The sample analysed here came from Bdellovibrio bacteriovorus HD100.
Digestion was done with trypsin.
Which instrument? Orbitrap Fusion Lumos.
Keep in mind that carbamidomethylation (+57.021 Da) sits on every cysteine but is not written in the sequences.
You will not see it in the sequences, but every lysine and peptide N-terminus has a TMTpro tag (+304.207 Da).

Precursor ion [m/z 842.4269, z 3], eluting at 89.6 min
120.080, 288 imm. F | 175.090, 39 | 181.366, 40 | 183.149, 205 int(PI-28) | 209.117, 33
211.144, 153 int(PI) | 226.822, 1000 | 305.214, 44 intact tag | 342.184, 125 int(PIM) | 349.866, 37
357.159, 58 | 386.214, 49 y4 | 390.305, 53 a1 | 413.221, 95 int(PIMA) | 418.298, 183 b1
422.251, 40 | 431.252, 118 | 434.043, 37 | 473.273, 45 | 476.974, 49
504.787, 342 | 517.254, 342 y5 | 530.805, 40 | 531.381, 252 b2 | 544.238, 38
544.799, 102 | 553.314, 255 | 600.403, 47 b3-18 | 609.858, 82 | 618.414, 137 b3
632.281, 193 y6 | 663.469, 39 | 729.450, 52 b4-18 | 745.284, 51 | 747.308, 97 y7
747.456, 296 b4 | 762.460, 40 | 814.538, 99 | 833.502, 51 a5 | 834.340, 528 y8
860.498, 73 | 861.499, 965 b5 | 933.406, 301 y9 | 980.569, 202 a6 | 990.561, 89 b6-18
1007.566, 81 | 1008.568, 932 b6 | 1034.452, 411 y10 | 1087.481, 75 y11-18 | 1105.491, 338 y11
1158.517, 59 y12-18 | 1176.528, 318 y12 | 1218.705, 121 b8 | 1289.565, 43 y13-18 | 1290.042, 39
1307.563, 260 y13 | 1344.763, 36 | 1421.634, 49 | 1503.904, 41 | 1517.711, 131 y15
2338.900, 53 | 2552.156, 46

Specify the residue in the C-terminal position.
Arginine, symbol R.

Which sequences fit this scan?
LLSENFPIMAATVSDDMGGPR [0.99]

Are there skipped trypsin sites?
The peptide contains none.

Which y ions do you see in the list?
y4, y5, y6, y7, y8, y9, y10, y11, y12, y13 and y15.

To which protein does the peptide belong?
Protein-arginine deiminase C-terminal domain-containing protein (Bd1936, Q6MLS0), residues 41 to 61.

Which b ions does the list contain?
b1, b2, b3, b4, b5, b6 and b8.